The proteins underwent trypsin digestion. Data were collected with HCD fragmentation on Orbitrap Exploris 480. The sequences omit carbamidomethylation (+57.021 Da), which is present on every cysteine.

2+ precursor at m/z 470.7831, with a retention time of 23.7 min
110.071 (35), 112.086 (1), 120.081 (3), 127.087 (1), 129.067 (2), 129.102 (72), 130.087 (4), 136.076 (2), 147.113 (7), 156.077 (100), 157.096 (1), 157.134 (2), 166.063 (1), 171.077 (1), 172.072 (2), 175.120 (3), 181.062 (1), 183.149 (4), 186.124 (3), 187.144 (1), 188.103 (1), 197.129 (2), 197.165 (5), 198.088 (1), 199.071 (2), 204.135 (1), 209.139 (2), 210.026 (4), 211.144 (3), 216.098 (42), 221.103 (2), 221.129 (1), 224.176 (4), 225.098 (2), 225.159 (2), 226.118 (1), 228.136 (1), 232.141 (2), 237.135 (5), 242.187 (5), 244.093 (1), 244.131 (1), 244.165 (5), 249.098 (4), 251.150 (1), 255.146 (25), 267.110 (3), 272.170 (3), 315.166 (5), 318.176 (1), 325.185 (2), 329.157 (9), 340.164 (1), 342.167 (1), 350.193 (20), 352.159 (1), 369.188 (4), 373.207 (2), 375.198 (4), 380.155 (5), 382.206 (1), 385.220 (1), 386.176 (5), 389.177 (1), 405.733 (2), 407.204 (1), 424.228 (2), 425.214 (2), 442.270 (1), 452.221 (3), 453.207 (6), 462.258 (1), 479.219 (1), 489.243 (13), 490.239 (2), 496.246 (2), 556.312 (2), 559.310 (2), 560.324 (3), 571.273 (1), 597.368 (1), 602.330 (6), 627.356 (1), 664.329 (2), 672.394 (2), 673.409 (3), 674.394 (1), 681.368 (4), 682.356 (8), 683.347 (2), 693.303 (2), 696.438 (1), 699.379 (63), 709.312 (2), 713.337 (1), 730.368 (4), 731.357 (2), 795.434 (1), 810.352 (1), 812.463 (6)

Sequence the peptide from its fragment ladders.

Precursor m/z = 470.7831, charge = 2+, neutral mass = 939.552 Da.

y-ion ladder, read starting at the C-terminus, from H2O plus a proton (19.018):
y1 147.113: +128.095 = K
y2 204.135: +57.022 = G
y3 318.176: +114.041 = N
y4 375.198: +57.022 = G
y5 489.243: +114.045 = N
y6 602.330: +113.087 = L/I
y7 699.379: +97.049 = P
y8 812.463: +113.084 = L/I
Gap between the last y ion and the whole peptide (MH+): 128.10 = K

The assignment is KLPINGNGK, and calculation gives its mass as 939.550 Da. Telling L from I takes more than these masses.

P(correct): 99%
Fragment ions:
y1-H2O	129.102
y1-NH3	130.087
y1	147.113
y2-H2O	186.124
y4 2+	188.103
y2	204.135
b2-H2O	224.176
b2-NH3	225.159
b2	242.187
y3	318.176
PIN internal	325.185
y7 2+	350.193
y4	375.198
PING internal	382.206
y5	489.243
y6	602.330
y7-NH3	682.356
y7	699.379
y8-NH3	795.434
y8	812.463